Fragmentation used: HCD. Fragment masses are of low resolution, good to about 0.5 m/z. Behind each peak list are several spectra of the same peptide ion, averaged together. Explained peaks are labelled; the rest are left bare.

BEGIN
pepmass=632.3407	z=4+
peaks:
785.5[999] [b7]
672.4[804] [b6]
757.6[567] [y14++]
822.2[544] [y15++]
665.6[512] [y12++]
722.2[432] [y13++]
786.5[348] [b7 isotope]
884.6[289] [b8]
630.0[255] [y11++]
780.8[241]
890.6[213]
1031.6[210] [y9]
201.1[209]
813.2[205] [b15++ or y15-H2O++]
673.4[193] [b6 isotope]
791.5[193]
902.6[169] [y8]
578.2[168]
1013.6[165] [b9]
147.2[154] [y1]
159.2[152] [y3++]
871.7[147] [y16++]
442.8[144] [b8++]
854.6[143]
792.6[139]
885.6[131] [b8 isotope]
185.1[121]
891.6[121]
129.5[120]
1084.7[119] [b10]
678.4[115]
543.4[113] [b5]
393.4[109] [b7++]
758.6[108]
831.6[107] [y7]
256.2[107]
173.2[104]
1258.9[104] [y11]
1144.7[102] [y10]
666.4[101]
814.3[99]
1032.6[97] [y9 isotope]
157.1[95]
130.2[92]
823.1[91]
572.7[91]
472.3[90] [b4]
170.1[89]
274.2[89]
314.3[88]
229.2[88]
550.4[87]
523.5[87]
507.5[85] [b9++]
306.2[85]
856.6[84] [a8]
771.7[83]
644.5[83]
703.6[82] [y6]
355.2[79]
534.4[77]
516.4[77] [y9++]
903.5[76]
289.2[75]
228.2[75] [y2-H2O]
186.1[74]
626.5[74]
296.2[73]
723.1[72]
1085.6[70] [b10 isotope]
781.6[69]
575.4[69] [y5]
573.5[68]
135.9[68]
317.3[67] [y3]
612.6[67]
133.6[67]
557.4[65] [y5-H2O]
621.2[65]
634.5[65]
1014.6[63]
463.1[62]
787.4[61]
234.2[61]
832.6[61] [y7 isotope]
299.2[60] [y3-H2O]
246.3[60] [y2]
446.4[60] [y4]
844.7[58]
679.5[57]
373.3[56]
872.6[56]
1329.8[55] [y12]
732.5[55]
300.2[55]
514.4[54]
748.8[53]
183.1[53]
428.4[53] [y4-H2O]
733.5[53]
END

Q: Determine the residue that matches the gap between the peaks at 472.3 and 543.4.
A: For a gap of 71.1, the match is alanine (A), with residue mass 71.0.

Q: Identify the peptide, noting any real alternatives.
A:
#1 SRVEAELVEALANLEAQKEEAVK (prob. 0.99)

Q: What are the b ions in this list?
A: b4, b5, b6, b7, b8, b9 and b10.

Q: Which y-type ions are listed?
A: y1, y2, y3, y4, y5, y6, y7, y8, y9, y10, y11, y12, y13, y14, y15 and y16.

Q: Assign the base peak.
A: That peak, m/z 785.5, is b7: the first 7 residues (SRVEAEL), charge 1+.